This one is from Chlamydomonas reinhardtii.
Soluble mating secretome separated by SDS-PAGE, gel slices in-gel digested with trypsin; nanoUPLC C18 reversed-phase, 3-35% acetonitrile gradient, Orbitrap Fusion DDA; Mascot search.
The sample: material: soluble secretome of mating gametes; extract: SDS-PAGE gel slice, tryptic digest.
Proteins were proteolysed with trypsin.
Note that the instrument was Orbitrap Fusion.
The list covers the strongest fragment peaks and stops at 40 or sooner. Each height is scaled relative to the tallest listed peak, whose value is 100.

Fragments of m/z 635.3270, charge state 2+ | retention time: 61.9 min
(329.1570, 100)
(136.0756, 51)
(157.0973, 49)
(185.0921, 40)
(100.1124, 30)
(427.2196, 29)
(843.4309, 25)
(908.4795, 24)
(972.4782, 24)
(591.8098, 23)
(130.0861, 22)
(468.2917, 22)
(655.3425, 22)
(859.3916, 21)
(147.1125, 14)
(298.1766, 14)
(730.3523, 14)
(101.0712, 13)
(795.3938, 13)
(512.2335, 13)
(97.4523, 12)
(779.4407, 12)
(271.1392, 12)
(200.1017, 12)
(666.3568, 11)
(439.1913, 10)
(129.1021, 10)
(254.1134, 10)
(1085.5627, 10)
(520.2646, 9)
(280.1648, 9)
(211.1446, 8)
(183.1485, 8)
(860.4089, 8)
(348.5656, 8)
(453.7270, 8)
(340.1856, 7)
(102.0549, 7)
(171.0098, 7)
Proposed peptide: SPLEIM(+15.99)DHALK - 99%
PTMs: oxidation on M6; Formula: C55H92N14O18S; Monoisotopic mass: 1268.6435 Da; Mass error: -3.2 ppm; Bond coverage: 7 of 10; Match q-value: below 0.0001; Residues whose order the peaks leave open: M6-D7, H8-L10
Peak annotations: [(102.0549, "E immonium"), (129.1021, "y1-18"), (130.0861, "y1-17"), (147.1125, "y1"), (157.0973, "a2"), (185.0921, "b2"), (280.1648, "b3-18"), (298.1766, "b3"), (340.1856, "internal PLE"), (427.2196, "b4"), (468.2917, "y4"), (591.8098, "y10^2"), (666.3568, "y6-64"), (730.3523, "y6"), (779.4407, "y7-64"), (843.4309, "y7"), (908.4795, "y8-64"), (972.4782, "y8"), (1085.5627, "y9")]